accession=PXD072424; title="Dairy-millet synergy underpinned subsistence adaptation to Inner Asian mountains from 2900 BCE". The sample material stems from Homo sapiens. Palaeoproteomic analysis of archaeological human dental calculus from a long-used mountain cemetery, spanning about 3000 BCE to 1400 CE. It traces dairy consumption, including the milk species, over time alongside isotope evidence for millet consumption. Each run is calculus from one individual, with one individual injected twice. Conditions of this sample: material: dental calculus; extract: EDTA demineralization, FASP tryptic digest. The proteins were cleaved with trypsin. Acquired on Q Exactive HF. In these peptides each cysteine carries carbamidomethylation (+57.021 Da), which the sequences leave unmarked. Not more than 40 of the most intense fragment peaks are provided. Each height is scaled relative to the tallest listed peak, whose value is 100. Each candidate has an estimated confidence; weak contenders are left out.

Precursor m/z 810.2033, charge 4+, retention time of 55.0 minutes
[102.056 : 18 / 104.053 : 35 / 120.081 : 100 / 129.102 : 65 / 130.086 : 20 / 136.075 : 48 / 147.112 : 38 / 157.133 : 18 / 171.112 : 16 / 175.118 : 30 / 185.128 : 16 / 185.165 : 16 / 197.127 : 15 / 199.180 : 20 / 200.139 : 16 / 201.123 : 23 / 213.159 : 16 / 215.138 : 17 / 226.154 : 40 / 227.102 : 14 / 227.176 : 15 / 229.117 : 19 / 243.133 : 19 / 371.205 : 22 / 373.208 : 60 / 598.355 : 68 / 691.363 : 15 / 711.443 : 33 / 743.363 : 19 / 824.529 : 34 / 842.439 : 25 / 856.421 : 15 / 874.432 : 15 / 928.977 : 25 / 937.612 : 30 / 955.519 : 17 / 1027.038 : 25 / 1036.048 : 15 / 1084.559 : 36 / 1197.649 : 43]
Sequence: RVAEGTQ[Deamidated]VLELPFKGDDITMVLILPKPEK - 80%
Precursor neutral mass: 3236.784 Da
What each peak is:
m/z 102.056: imm. E
m/z 104.053: imm. M
m/z 120.081: b2-NH3(2+)
m/z 129.102: y1-H2O
m/z 130.086: y1-NH3
m/z 147.112: y1
m/z 171.112: VA internal
m/z 185.165: VL-CO internal
m/z 197.127: IT-H2O internal
m/z 199.180: LI-CO internal
m/z 201.123: Q[Deamidated]V-CO internal
m/z 213.159: VL internal
m/z 215.138: IT internal
m/z 226.154: PK internal
m/z 227.102: PE internal
m/z 227.176: LI internal
m/z 229.117: Q[Deamidated]V internal
m/z 243.133: LE internal
m/z 373.208: y3
m/z 598.355: y5
m/z 711.443: y6
m/z 743.363: b7
m/z 824.529: y7
m/z 842.439: b8
m/z 928.977: b17(2+)
m/z 937.612: y8
m/z 955.519: b9
m/z 1027.038: b19-H2O(2+)
m/z 1036.048: b19(2+)
m/z 1084.559: b10
m/z 1197.649: b11